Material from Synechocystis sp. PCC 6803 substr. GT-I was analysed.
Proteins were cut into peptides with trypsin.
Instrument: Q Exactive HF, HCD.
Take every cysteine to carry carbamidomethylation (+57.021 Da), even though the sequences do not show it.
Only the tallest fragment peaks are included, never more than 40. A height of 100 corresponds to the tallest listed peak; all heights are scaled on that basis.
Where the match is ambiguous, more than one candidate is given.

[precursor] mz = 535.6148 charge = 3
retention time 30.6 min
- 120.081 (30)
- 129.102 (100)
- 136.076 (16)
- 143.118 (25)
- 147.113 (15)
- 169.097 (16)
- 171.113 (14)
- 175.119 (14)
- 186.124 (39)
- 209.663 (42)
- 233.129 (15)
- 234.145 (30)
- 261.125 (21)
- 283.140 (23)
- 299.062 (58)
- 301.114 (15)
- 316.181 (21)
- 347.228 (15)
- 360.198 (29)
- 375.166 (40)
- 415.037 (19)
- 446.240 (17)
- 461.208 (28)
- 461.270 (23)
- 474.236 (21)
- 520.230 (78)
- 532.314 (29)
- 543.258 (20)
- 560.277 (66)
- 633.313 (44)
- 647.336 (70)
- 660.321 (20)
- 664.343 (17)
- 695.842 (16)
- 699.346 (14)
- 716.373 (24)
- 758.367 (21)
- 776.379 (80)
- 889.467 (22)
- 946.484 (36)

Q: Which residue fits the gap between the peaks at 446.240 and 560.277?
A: The difference is 114.037, which corresponds to asparagine (N), residue mass 114.043.

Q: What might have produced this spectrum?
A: GKPYNVGLEDANLSK
Est. probability: 0.99

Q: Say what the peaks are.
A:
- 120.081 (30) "?"
- 129.102 (100) "y1-H2O"
- 136.076 (16) "imm Y"
- 143.118 (25) "internal-GL-CO"
- 147.113 (15) "y1"
- 169.097 (16) "b2-NH3"
- 171.113 (14) "internal-GL"
- 175.119 (14) "?"
- 186.124 (39) "b2"
- 209.663 (42) "?"
- 233.129 (15) "?"
- 234.145 (30) "y2"
- 261.125 (21) "?"
- 283.140 (23) "?"
- 299.062 (58) "?"
- 301.114 (15) "internal-DAN"
- 316.181 (21) "?"
- 347.228 (15) "y3"
- 360.198 (29) "?"
- 375.166 (40) "internal-PYN"
- 415.037 (19) "?"
- 446.240 (17) "b4"
- 461.208 (28) "?"
- 461.270 (23) "y4"
- 474.236 (21) "internal-PYNV"
- 520.230 (78) "?"
- 532.314 (29) "y5"
- 543.258 (20) "b5-NH3"
- 560.277 (66) "b5"
- 633.313 (44) "?"
- 647.336 (70) "y6"
- 660.321 (20) "?"
- 664.343 (17) "?"
- 695.842 (16) "?"
- 699.346 (14) "b7-NH3"
- 716.373 (24) "b7"
- 758.367 (21) "y7-H2O"
- 776.379 (80) "y7"
- 889.467 (22) "y8"
- 946.484 (36) "y9"
Further peaks fit a co-eluting peptide: IM(ox)EAVPANQLCGQR, 3+, precursor 534.93. Ions: y1 at 175.119 | b2 at 261.125 | y3 at 360.198 | b4 at 461.208 | y4 at 520.230 | y5 at 633.313